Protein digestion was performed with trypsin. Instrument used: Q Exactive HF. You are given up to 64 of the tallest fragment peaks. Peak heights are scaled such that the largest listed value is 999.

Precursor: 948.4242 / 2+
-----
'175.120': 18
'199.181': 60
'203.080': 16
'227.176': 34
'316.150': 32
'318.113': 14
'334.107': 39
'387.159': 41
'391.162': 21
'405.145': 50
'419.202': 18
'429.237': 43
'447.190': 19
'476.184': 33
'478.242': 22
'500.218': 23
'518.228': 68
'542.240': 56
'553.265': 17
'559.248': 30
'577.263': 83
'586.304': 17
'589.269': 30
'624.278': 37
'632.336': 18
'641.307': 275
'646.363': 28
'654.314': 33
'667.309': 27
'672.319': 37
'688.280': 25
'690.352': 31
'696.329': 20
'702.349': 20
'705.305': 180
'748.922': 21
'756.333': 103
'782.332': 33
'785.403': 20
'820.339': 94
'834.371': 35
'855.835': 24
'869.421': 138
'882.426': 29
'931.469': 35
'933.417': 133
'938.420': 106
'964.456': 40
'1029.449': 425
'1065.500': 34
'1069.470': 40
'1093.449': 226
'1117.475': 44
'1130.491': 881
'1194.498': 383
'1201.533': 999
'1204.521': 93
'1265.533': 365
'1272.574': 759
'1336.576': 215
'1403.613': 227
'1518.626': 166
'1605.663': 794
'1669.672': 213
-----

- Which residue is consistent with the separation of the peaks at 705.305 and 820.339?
  The difference is 115.034, which corresponds to aspartate (D), residue mass 115.027.

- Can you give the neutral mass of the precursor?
  That works out to 1894.834 Da: (m/z − 1.00728) × 2.

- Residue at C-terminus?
  Arginine (R).

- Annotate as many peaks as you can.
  {"y1": 175.120, "y4": 542.240, "y5": 705.305, "y6": 820.339, "y7": 933.417, "y8": 1093.449, "y9": 1194.498, "y10": 1265.533, "y11": 1336.576, "y14": 1669.672, "b2": 227.176, "b4": 429.237, "b7": 702.349, "y4-CH4SO": 478.242, "y5-CH4SO": 641.307, "y5-NH3": 688.280, "y6-CH4SO": 756.333, "y7-CH4SO": 869.421, "y8-CH4SO": 1029.449, "y9-CH4SO": 1130.491, "y10-CH4SO": 1201.533, "y11-CH4SO": 1272.574, "y12-CH4SO": 1403.613, "y14-CH4SO": 1605.663, "a2": 199.181, "internal ISD": 316.150, "internal DMA": 318.113, "internal SDM": 334.107, "internal SDMA": 405.145, "internal ISDM": 447.190}

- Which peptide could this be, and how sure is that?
  IISDMAATC[Carbamidomethyl]LDYGM[Oxidation]YR
Estimated confidence: confident, 99%
Other contenders: none close

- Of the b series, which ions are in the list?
  b2, b4 and b7.

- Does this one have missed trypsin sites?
  None were missed.

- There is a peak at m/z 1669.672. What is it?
  The annotation at m/z 1669.672 is y14, which stands for the last 14 residues (SDMAATCLDYGMYR), charge 1+.